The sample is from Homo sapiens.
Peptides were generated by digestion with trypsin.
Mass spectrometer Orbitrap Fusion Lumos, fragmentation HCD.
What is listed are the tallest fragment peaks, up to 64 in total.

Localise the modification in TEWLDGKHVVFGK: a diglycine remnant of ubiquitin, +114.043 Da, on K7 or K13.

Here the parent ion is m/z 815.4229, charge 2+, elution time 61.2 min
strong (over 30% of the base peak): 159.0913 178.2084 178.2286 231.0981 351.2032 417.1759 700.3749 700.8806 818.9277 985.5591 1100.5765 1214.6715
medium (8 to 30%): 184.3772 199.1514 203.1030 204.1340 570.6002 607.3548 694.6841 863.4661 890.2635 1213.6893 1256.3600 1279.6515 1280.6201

A modification at K7 accounts for y2 at 204.1340, y3 at 351.2032 and b10 at 1279.6515, whereas one at K13 does not. The site is K7: TEWLDGK[GG]HVVFGK.

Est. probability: 99%
Fragment annotation:
159.09	W immonium
203.10	a2
204.13	y2
231.10	b2
351.20	y3
417.18	b3
700.37	y11^2+
700.88	y11^2+ M+1
985.56	y8
1100.58	y9
1213.69	y10
1279.65	b10